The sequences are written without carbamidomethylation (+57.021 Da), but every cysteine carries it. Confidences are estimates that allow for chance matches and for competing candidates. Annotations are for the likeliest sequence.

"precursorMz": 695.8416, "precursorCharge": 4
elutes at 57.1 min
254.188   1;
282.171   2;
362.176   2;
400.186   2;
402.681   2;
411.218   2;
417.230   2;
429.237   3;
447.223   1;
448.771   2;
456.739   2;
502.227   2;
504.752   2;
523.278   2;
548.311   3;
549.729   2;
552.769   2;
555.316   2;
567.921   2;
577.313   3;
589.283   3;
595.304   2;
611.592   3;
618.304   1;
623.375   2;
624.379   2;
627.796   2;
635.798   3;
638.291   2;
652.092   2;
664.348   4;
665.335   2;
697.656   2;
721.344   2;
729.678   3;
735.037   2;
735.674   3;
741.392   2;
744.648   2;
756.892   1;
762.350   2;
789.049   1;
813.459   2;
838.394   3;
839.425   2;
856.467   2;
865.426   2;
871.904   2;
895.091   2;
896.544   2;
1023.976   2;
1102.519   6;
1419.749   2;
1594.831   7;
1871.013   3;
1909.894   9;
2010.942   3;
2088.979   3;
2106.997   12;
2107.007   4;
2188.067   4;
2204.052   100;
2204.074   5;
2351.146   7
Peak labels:
362.176 y5^2+
838.394 y6
504.752 y8^2+
635.798 y10^2+
2107.007 y17
2204.052 y18
1102.519 y18^2+
2351.146 y19
429.237 b4
2088.979 y17-H2O
411.218 b4-H2O
665.335 b12-NH3^2+
Rank 1: VSLEFPPTPIHQYFN[Deamidated]GIDHFYTR selected as M+1 (85%)
PTMs: deamidation on N15 | Calculated monoisotopic mass: 2778.3442 Da | Matched intensity: 51% | Cleavages seen: 7 of 22 | Residues the ladder does not order: V1-E4, P7-Y13, F14-N15, G16-I17, H19-R23

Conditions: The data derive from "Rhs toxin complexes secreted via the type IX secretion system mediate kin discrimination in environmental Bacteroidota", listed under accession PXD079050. The sample was taken from Chryseobacterium nematophagum. Proteins were cut into peptides with trypsin. Tandem mass spectra were obtained on timsTOF HT.